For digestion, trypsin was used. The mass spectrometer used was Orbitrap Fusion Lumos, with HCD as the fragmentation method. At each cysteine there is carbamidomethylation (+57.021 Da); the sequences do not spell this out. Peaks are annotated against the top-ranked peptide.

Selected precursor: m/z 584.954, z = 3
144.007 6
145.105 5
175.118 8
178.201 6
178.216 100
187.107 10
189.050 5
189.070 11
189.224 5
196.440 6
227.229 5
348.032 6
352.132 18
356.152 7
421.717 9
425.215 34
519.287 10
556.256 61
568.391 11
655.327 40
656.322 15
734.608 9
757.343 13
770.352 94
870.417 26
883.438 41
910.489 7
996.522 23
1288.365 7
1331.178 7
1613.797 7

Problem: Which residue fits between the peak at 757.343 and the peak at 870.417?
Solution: Taking the difference yields 113.074, in agreement with leucine or isoleucine (L/I), residue mass 113.084.

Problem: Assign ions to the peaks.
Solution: 175.12 y1 | 425.22 y3 | 556.26 y4 | 655.33 y5 | 770.35 y6 | 883.44 y7 | 996.52 y8 | 189.07 b2 | 352.13 b3 | 757.34 b5 | 870.42 b6

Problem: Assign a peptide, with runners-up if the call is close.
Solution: MGYYK(gg)ILDVMYSR, 0.99